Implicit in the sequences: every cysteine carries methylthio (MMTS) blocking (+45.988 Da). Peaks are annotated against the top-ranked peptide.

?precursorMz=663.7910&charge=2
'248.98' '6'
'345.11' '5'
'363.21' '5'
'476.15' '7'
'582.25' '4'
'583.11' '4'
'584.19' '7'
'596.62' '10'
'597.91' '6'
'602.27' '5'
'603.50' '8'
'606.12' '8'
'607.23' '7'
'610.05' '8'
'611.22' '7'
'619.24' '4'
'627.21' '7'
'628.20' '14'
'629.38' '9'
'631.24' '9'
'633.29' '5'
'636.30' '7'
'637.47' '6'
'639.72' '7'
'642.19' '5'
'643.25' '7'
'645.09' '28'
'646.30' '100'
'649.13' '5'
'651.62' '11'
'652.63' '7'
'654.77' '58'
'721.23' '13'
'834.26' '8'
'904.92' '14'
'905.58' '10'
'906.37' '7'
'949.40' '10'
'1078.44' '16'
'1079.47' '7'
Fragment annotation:
363.21	y3 +ESK
476.15	y4 +L
721.23	y6 +NM
949.40	y8 +DL
1078.44	y9 +E
248.98	b2 +VC
606.12	b5 +EDL
345.11	y3-H2O
834.26	y7 or b7-NH3
654.77	precursor-H2O++
1079.47	y9 M+1
Candidate: VCEDLNMLESK, probability 0.99
PTMs: only the fixed ones
Formula: C53H91N13O20S3
Matched intensity: 30%
Cleavages seen: 5 of 10
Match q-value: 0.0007
Organism: Caenorhabditis elegans
Neutral mass: 1325.567 Da
Residues the ladder does not order: V1-C2, D4-L5, N6-M7, E9-K11

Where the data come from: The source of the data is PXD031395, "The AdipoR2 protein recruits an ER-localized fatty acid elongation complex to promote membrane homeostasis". Organisms in this study: Caenorhabditis elegans and Homo sapiens. Sample details: material: whole worms; genotype: HA::PAQR-2 (endogenous tag); extract: anti-HA immunoprecipitate; method: Orbitrap Fusion, CID ion trap. For digestion, trypsin was used. Fragmentation used: CID. Fragments were measured at unit resolution, so match them within 0.5 m/z.